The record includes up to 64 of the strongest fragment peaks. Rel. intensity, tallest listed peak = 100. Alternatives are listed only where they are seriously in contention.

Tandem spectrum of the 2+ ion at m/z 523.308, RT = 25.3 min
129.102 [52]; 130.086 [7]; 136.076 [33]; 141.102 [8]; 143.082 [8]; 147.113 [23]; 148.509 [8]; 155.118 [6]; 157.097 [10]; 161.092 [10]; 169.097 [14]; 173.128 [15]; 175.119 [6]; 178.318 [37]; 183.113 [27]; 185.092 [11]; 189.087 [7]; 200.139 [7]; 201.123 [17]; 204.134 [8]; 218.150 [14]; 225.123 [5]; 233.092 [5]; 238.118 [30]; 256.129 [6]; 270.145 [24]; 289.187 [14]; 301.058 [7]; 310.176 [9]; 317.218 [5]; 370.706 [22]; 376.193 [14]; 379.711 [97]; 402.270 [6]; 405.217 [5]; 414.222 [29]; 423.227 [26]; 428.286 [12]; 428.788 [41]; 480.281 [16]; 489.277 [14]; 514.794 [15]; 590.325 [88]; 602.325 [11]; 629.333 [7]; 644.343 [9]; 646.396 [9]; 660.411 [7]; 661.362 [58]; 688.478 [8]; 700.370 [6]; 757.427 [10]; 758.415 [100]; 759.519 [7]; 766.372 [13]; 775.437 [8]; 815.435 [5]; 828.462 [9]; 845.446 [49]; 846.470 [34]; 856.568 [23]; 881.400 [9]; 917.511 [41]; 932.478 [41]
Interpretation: KAAEMLLAAK
Confidence: likely, 75%
Alternatives: KAAEMILAAK (unlikely, 25%)
The I/L forms fit the peaks equally well.
Precursor neutral mass: 1044.601 Da
Labelled peaks for the first candidate: 129.10 (y1-H2O+); 130.09 (y1-NH3+); 147.11 (y1+); 183.11 (b2-NH3+); 200.14 (b2+); 201.12 (y2-NH3+); 218.15 (y2+); 289.19 (y3+); 370.71 (b7-NH3++); 379.71 (y7-NH3++); 402.27 (y4+); 514.79 (parent-NH3++); 644.34 (b6+); 646.40 (y6+); 757.43 (b7+); 758.42 (y7-NH3+); 775.44 (y7+); 828.46 (b8+); 846.47 (y8+); 917.51 (y9+)
Likely also present: LSSPATLNSR, charge 2, m/z 523.29; its peaks: 175.12 (y1+); 376.19 (y3+); 489.28 (y4+); 590.33 (y5+); 661.36 (y6+); 845.45 (y8+); 932.48 (y9+)

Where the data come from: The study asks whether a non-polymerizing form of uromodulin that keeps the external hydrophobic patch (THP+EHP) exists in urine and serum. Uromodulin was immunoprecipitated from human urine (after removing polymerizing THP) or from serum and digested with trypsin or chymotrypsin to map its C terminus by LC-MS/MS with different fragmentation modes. Recorded for this sample: organism: Homo sapiens; method: Orbitrap Fusion Lumos, trypsin digest, EThcD. Digestion enzyme: trypsin. The spectra were recorded with HCD fragmentation.